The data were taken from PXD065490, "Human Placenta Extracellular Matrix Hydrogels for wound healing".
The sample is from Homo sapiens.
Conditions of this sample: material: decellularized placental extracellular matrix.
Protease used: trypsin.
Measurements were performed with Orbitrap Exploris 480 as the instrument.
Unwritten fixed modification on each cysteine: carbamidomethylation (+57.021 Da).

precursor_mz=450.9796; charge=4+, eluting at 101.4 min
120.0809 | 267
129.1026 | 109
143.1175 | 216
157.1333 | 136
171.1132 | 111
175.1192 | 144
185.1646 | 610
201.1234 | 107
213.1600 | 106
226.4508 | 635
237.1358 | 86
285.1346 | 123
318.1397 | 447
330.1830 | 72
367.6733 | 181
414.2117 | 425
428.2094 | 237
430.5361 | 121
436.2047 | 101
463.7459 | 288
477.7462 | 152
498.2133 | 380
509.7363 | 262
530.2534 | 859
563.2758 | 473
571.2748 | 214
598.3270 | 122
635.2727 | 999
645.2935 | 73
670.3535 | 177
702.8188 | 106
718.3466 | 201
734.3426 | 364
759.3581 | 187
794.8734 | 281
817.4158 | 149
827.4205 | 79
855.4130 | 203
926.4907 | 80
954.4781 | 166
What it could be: {"IVALDRDFHVHCYR": "very strong, 99%"}
PTMs: only the fixed ones
Molecular formula: C80H121N25O21S
Error: +0.2 ppm
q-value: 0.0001
Protein: Lipoma-preferred partner (LPP, Q93052)
Precursor neutral mass: 1799.889 Da
Peak labels:
m/z 175.1192: y1
m/z 498.2133: y3
m/z 635.2727: y4
m/z 318.1397: y4++
m/z 734.3426: y5
m/z 367.6733: y5++
m/z 436.2047: y6++
m/z 509.7363: y7++
m/z 430.5361: y9+++
m/z 702.8188: y10++
m/z 759.3581: y11++
m/z 794.8734: y12++
m/z 530.2534: y12+++
m/z 563.2758: y13+++
m/z 213.1600: b2
m/z 185.1646: a2
m/z 143.1175: internal VA-CO
m/z 171.1132: internal VA
m/z 237.1358: internal HV
m/z 285.1346: internal FH
m/z 120.0809: immonium F